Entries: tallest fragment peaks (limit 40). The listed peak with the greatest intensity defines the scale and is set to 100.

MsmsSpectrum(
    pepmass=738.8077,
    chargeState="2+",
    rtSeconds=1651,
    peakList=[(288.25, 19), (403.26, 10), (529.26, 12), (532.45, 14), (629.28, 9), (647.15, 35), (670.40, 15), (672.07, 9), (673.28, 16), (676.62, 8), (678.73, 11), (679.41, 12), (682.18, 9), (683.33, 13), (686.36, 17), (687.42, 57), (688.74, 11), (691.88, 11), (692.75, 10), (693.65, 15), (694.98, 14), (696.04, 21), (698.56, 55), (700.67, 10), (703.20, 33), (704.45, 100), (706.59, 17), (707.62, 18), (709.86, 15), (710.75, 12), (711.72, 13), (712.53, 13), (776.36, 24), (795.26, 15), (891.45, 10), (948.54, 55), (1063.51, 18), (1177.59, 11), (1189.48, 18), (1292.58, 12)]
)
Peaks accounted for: y(2)+ +IR (288.25) | y(3)+ +D (403.26) | y(6)+ +EDE (776.36) | y(7)+ +D (891.45) | y(8)+ +G (948.54) | y(9)+ +D (1063.51) | y(10)+ +N (1177.59) | y(11)+ +D (1292.58) | y(11)++ (647.15) | b(5)+ (529.26) | b(11)+ (1189.48) | y(5)-H2O+ (629.28) | b(7)-H2O+ (683.33) | y(4)+ or y(9)++ (532.45) | y(12)-H2O++ or a(7)+ (673.28)
Interpretation: LADNDGDEDEDIR
Estimated probability: 0.99
Modified residues: none | Formula: C57H89N17O29 | Error: -0.2 ppm | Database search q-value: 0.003 | Order not fixed by the main ion series: L1-A2, E8-E10, I12-R13

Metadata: Species listed for the study: Mus musculus and Rattus norvegicus. Sample conditions: material: brain membrane fraction; treatment: affinity purification with anti-NLGN3; method: Orbitrap Elite, CID top10. The proteins were cleaved with trypsin. Frag. method: CID. Fragments were measured at unit resolution, so match them within 0.5 m/z.